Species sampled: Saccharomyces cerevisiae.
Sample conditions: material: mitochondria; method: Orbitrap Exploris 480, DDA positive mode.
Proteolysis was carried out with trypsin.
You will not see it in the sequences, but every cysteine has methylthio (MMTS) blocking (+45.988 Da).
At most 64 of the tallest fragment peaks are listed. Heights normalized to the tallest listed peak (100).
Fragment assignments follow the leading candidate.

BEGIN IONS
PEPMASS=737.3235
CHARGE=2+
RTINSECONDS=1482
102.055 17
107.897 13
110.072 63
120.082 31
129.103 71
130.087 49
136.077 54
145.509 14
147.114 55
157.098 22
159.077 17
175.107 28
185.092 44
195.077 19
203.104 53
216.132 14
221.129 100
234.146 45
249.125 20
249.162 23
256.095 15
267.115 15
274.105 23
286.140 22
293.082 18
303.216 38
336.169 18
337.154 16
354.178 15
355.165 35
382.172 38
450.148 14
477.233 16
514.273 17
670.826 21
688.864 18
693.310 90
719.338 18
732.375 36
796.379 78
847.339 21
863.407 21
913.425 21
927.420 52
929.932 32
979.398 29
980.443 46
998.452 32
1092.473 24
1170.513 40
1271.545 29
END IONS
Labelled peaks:
  129.10 y1-H2O
  130.09 y1-NH3
  147.11 y1
  175.11 a2
  185.09 b2-H2O
  203.10 b2
  216.13 y2-H2O
  234.15 y2
  256.10 internal TGD-H2O
  274.11 internal TGD
  286.14 b3-H2O
  450.15 internal MGM[Oxidation]N
  732.38 y7-CH4SO
  796.38 y7
  927.42 y8
  980.44 y9-H2O
  998.45 y9
  1170.51 y11
  1271.55 y12
Best hit: TTTGDAMGM[Oxidation]NMISK [50%] or TTTGDAMGMNM[Oxidation]ISK [45%]
Neutral mass: 1472.632 Da